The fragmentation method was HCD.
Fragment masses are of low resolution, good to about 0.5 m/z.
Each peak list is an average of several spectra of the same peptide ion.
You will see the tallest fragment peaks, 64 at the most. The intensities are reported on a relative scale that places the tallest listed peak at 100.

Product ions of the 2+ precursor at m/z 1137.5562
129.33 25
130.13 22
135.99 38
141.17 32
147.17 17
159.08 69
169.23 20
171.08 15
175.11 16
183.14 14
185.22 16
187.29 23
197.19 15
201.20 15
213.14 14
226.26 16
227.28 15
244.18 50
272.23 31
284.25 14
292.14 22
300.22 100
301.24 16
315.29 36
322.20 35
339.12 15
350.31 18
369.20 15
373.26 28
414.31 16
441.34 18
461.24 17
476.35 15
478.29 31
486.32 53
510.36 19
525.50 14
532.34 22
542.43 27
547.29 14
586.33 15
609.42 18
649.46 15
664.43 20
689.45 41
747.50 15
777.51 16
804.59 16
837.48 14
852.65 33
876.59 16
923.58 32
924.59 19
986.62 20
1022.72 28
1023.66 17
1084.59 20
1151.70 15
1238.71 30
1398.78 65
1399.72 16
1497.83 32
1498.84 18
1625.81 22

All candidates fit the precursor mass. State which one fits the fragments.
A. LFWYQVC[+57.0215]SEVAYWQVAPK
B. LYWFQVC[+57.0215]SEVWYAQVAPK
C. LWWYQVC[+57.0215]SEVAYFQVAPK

C fits best. Matched b and y fragment ions: 7 for A, 8 for B and 19 for C.

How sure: almost certain, 99%
Marked peaks: 300.22 -> b2+; 159.08 -> imm W; 1398.78 -> y12+; 486.32 -> b3+; 244.18 -> y2+; 689.45 -> y6+; 135.99 -> imm Y; 315.29 -> y3+; 852.65 -> y7+; 923.58 -> y8+; 1497.83 -> y13+; 272.23 -> a2+; 1238.71 -> y11+; 1022.72 -> y9+; 542.43 -> y5+; 1625.81 -> y14+; 924.59 -> y8+ isotope; 1498.84 -> y13+ isotope; 1023.66 -> y9+ isotope; 147.17 -> y1+; 1399.72 -> y12+ isotope; 414.31 -> y4+; 226.26 -> y2-H2O+; 777.51 -> b5+; 804.59 -> y14-H2O++; 876.59 -> b6+; 1151.70 -> y10+; 649.46 -> b4+